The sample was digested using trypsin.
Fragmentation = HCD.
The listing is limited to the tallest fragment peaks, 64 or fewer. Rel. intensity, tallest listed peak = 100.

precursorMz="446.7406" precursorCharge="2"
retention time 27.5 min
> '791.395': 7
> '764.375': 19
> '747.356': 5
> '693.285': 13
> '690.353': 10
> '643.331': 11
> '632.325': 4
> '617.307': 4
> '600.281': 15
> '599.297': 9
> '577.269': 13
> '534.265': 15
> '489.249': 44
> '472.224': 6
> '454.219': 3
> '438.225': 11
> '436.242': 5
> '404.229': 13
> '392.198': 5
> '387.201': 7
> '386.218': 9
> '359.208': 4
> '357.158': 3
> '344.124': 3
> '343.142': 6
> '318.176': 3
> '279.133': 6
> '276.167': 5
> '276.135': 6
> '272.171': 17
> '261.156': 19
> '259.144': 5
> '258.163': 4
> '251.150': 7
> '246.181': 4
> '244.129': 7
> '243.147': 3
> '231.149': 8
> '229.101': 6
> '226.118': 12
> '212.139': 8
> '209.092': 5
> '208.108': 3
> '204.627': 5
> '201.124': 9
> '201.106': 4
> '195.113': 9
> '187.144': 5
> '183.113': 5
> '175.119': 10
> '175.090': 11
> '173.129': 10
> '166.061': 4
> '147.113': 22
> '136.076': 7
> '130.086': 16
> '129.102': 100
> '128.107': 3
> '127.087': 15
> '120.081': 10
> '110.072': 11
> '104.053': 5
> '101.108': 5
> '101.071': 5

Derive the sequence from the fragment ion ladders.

With a charge of 2+, the precursor at m/z 446.7406 amounts to 891.467 Da as a neutral molecule.

y ions read from the C-terminal end; the starting point is water plus a proton (19.018):
y1 147.113: +128.095 = K
y2 261.156: +114.043 = N
y3 392.198: +131.042 = M
y4 489.249: +97.051 = P
y5 617.307: +128.058 = Q
y6 764.375: +147.068 = F
End of the y ladder to MH+: 128.10 = K

Starting from a proton (1.007), the b series reads from the N-terminus:
b2 276.167: +275.160 = a gap consistent with F + K
b3 404.229: +128.062 = Q
b5 632.325: +228.096 = a gap consistent with D + L/I, or E + V, or M + P, or N + N
(MH+ - H2O) less the final b ion: 242.14 = a gap consistent with E + L/I, or K + N

The peptide comes out as KFQPMNK, calculated mass 891.464 Da.

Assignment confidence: very strong
Identified fragments: 147.113 is y1, 261.156 is y2, 392.198 is y3, 489.249 is y4, 617.307 is y5, 764.375 is y6, 276.167 is b2, 404.229 is b3, 632.325 is b5, 129.102 is y1-H2O, 130.086 is y1-NH3, 243.147 is y2-H2O, 244.129 is y2-NH3, 472.224 is y4-NH3, 600.281 is y5-NH3, 747.356 is y6-NH3, 258.163 is b2-H2O, 259.144 is b2-NH3, 386.218 is b3-H2O, 387.201 is b3-NH3, 101.108 is a1, 438.225 is precursor-NH3^2, 343.142 is internal PMN, 357.158 is internal QPM, 101.071 is immonium Q, 104.053 is immonium M, 120.081 is immonium F